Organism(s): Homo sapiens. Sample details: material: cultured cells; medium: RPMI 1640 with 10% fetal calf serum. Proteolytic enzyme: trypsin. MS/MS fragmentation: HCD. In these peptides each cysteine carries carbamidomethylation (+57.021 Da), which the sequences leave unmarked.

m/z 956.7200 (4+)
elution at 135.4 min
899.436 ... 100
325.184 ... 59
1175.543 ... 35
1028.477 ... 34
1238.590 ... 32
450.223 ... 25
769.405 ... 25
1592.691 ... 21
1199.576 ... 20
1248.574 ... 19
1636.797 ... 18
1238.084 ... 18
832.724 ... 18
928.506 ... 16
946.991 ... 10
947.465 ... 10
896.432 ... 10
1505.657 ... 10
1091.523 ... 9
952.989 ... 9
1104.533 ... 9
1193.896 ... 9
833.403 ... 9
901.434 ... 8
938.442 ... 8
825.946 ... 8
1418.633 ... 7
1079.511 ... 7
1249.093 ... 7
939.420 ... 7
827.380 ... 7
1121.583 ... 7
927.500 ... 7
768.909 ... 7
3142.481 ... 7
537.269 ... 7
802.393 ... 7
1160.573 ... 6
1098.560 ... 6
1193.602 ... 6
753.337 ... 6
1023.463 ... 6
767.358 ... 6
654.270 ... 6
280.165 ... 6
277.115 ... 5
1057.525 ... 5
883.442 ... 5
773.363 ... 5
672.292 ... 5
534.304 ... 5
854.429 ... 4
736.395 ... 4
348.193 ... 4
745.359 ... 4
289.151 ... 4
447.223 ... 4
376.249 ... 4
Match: QVPLNPDLN(deam)QTKPGNFPSLAVSSNEFEPSNSHMVK - about even; or QVPLNPDLNQ(deam)TKPGNFPSLAVSSNEFEPSNSHMVK - less likely; or QVPLNPDLNQTKPGN(deam)FPSLAVSSNEFEPSNSHMVK - less likely
Same sequence; the site is what is uncertain.
Precursor neutral mass: 3822.851 Da
Marked peaks under the best match:
EF internal 277.115
b3 325.184
y8 2+ 450.223
b5-H2O 534.304
y13 2+ 753.337
y7 802.393
y8 899.436
y17 2+ 938.442
y9 1028.477
y30 3+ 1091.523
y10 1175.543
y33 3+ 1199.576
y23 2+ 1238.084
y23 2+ isotope 1238.590
y12 1418.633
y13 1505.657
y14 1592.691
y30 2+ 1636.797